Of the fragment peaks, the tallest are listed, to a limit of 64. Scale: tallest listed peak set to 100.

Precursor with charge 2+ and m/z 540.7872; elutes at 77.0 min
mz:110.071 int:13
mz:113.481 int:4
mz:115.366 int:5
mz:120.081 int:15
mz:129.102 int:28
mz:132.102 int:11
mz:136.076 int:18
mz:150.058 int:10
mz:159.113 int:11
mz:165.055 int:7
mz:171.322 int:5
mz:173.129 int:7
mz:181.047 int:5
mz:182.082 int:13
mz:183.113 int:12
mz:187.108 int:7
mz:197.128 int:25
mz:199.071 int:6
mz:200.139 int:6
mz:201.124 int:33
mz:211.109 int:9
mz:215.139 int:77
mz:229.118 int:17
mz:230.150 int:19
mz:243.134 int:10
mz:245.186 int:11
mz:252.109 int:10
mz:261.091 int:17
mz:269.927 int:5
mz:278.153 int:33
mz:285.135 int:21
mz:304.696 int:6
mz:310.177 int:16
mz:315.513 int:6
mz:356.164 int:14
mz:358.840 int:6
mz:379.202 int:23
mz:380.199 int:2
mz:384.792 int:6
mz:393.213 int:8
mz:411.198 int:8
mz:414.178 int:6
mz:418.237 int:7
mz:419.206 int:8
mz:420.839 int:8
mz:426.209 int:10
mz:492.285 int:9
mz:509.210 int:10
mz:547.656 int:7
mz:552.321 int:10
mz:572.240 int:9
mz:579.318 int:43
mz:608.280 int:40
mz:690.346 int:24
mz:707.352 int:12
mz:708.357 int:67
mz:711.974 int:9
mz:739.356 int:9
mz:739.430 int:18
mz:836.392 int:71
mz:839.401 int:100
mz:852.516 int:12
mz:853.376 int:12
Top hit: NHQEVVELL
Match probability: 99%
Mods: none; Formula: C47H77N13O16; Precursor mass error: -1.2 ppm; Explained intensity: 17%; Cleavages seen: 6 of 8; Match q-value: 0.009; Residues whose order the peaks leave open: N1-H2, Q3-E4
Interpreted peaks: 132.102 -> y1, 245.186 -> y2, 252.109 -> b2, 509.210 -> b4, 608.280 -> b5, 707.352 -> b6, 836.392 -> b7, 110.071 -> immonium H

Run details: Organism(s): Homo sapiens. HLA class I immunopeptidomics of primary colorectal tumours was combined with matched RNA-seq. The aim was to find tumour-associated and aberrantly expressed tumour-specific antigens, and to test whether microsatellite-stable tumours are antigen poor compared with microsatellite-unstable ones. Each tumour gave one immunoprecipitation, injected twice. The sample: material: primary tumor tissue (colon); clinical group: colorectal adenocarcinoma; extract: HLA class I peptides (W6/32 immunoprecipitation). No protease was used to prepare these peptides. The measurements were made on Orbitrap Ascend.